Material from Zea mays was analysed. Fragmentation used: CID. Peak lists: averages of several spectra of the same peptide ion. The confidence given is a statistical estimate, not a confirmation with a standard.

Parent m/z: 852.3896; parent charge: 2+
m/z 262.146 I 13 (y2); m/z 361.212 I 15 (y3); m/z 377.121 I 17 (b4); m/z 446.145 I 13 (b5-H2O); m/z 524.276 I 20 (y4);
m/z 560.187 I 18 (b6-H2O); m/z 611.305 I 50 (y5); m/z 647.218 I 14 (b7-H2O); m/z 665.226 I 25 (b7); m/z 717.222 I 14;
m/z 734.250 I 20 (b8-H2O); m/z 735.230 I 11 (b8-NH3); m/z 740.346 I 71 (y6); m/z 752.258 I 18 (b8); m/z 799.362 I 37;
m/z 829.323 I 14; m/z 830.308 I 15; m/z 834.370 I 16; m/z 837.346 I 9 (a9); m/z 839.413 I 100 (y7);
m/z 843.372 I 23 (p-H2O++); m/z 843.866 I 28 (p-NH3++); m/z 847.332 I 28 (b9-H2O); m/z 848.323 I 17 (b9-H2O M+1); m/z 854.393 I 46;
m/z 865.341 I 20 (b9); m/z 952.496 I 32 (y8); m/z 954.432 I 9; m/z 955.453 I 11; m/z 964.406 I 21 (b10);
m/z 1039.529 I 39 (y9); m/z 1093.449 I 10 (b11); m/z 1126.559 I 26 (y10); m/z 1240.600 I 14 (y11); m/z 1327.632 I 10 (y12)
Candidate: SSDSSNSSIVESYVSR
Certainty: 0.99
Other contenders: none found
Modified residues: none; Molecular formula: C68H110N20O31; Matched intensity: 81%; Stretches of unproven order: S1-S4, S15-R16